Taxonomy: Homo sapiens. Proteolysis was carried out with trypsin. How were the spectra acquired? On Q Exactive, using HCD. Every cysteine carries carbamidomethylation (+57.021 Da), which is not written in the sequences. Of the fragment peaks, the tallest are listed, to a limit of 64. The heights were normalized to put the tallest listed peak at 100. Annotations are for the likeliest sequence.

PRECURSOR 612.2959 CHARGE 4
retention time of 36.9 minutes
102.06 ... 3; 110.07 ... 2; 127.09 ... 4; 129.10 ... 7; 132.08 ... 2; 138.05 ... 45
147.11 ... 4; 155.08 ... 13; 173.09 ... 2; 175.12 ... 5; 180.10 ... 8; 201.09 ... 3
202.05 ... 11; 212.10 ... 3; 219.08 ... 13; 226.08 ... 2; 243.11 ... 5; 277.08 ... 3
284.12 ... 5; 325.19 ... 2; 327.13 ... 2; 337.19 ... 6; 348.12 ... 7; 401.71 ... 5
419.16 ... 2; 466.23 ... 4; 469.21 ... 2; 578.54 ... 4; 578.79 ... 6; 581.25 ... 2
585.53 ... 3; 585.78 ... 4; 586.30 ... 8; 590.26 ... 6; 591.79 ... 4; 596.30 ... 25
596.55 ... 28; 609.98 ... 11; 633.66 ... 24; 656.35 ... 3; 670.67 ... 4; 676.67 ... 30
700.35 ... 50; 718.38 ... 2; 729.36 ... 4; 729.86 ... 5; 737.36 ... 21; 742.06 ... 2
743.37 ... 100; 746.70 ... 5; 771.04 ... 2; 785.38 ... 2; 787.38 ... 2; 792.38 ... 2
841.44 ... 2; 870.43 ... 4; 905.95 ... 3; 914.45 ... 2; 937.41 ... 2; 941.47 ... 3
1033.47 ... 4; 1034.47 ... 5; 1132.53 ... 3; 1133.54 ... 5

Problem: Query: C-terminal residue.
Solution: Arginine [R].

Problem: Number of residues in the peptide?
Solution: Its length is 22 residues.

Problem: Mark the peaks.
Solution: [(175.12, "y1 +R"), (337.19, "y6^2"), (401.71, "y7^2 +E"), (466.23, "y8^2 +E"), (586.30, "y15^3"), (609.98, "y16^3 +A"), (633.66, "y17^3 +A"), (676.67, "y18^3 +E"), (700.35, "y19^3 +A"), (743.37, "y20^3 +E"), (792.38, "y21^3 +M(+15.99)"), (219.08, "b2 +AM(+15.99)"), (348.12, "b3 +E"), (419.16, "b4 +A"), (656.35, "y6-NH3"), (785.38, "y7-NH3"), (578.79, "y10-NH3^2"), (870.43, "y15-NH3^2"), (905.95, "y16-NH3^2"), (941.47, "y17-NH3^2"), (155.08, "b2-CH4SO"), (284.12, "b3-CH4SO"), (596.30, "p-CH4SO^4"), (173.09, "internal EA-CO"), (201.09, "internal EA"), (277.08, "internal M(+15.99)E"), (102.06, "immonium E"), (596.55, "p-CH4SO^4 isotope")]

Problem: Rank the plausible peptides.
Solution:
1. AM(+15.99)EAEAAGLREQLEEEAAARER, firm

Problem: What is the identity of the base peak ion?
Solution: m/z 743.37 is identified as y20^3, representing the last 20 residues (EAEAAGLREQLEEEAAARER), charge 3+.